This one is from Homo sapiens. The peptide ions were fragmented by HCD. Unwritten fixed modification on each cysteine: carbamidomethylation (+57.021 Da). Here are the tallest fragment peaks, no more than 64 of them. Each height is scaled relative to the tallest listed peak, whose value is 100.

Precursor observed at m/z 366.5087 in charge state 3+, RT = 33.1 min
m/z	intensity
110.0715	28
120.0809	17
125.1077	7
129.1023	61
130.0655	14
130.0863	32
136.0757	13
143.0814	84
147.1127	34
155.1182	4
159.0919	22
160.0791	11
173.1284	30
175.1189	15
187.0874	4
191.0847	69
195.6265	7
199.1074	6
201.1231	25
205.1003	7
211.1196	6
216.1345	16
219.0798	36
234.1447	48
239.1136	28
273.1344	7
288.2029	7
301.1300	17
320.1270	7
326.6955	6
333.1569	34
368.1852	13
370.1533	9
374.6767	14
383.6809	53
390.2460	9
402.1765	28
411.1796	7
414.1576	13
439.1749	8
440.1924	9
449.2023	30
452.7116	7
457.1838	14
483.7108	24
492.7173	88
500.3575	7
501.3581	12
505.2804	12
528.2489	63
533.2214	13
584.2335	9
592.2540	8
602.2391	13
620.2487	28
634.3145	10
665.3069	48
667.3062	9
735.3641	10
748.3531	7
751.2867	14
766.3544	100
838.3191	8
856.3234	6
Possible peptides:
1. LSMTHYMSK [near certain, 99%]
Theoretical neutral mass: 1096.5045 Da
Precursor error: -0.2 ppm
Bond coverage: 7 of 8
Protein match: tRNA methyltransferase 10 homolog B (TRMT10B, Q6PF06)
Residues: 131-139
Protein's organism: Homo sapiens
Stretches of unproven order: Y6-M7
Identified fragments: 110.0715 imm(H), 129.1023 y(1)-H2O, 130.0863 y(1)-NH3, 136.0757 imm(Y), 147.1127 y(1), 173.1284 a(2), 191.0847 internal SM-CO, 201.1231 b(2), 211.1196 internal TH-CO, 216.1345 y(2)-H2O, 219.0798 internal SM, 234.1447 y(2), 239.1136 internal TH, 273.1344 internal HY-CO, 301.1300 internal HY, 320.1270 internal SMT, 333.1569 y(5)++, 370.1533 internal MTH, 374.6767 y(6)-H2O++, 383.6809 y(6)++, 402.1765 internal THY, 440.1924 y(7)-H2O++, 449.2023 y(7)++, 457.1838 internal SMTH, 483.7108 y(8)-H2O++, 492.7173 y(8)++, 528.2489 y(4), 665.3069 y(5), 766.3544 y(6)